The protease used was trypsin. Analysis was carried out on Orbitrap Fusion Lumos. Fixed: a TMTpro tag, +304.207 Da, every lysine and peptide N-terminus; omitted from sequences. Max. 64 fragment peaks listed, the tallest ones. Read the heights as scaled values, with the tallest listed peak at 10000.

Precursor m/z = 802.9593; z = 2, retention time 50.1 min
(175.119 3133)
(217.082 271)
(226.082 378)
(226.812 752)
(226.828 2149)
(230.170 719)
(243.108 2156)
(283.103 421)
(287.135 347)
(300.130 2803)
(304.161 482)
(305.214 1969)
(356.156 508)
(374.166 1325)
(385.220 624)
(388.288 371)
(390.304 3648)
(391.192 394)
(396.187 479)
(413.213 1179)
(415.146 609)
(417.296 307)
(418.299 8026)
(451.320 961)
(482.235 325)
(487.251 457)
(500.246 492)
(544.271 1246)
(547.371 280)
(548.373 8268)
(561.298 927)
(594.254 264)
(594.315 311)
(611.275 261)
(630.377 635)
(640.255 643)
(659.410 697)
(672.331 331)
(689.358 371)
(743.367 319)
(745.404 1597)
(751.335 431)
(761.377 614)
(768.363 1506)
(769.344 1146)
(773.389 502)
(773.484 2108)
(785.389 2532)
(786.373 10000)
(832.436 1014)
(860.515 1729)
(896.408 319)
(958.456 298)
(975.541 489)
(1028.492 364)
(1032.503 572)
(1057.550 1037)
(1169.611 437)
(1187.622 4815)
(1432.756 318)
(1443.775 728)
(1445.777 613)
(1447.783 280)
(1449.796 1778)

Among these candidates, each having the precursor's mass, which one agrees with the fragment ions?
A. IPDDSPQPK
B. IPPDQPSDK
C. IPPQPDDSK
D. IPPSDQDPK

Answer: A (IPDDSPQPK). A count of matched b and y ions gives 12 for A, 4 for B, 4 for C and 6 for D.

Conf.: almost certain, 99%
Assigned peaks: y1 +K at 451.320; y2 +P at 548.373; y4 +PQ at 773.484; y5 +S at 860.515; y6 +D at 975.541; y8 +PD at 1187.622; y8 2+ at 594.315; b1 +I at 418.299; b3 +PD at 630.377; b4 +D at 745.404; b5 +S at 832.436; b7 +PQ at 1057.550; y3-NH3 at 659.410; y8-H2O at 1169.611; a1 at 390.304; PDDS internal at 415.146; PDDSPQ internal at 640.255; whole tag at 305.214